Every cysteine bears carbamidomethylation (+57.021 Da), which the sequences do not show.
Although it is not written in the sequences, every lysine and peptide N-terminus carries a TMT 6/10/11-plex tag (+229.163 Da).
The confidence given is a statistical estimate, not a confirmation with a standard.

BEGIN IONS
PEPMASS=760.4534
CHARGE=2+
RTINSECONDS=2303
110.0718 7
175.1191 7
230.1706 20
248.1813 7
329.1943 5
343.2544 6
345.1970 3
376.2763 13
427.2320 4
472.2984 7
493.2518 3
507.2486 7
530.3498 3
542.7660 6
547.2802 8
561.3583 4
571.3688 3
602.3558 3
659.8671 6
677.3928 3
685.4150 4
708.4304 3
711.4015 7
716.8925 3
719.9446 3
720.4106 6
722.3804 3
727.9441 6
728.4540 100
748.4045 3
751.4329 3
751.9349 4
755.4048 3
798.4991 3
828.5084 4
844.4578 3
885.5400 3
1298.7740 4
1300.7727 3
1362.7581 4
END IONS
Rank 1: LEVNLQAM[Oxidation]K (confidence 90%)
Calculated mass: 1518.8845 Da
Precursor error: +5.1 ppm
Cleavages seen: 6 of 8
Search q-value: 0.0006
Observed mass: 1518.892 Da
Matched peaks: y1 (376.28) | b1 (343.25) | b2 (472.30) | b3 (571.37) | b4 (685.42) | b5 (798.50) | y3-CH4SO (530.35) | y6-CH4SO (885.54) | precursor-CH4SO^2 (728.45) | precursor-H2O^2 (751.43) | precursor-NH3^2 (751.93) | whole tag (230.17)

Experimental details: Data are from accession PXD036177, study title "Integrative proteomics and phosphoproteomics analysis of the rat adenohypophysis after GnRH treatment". Source organism: Rattus norvegicus. Conditions of this sample: material: adenohypophysis; multiplexed conditions: negative control and GnRH (gonadorelin) treated. Cleavage enzyme: trypsin. Spectra were recorded on Q Exactive HF using HCD fragmentation.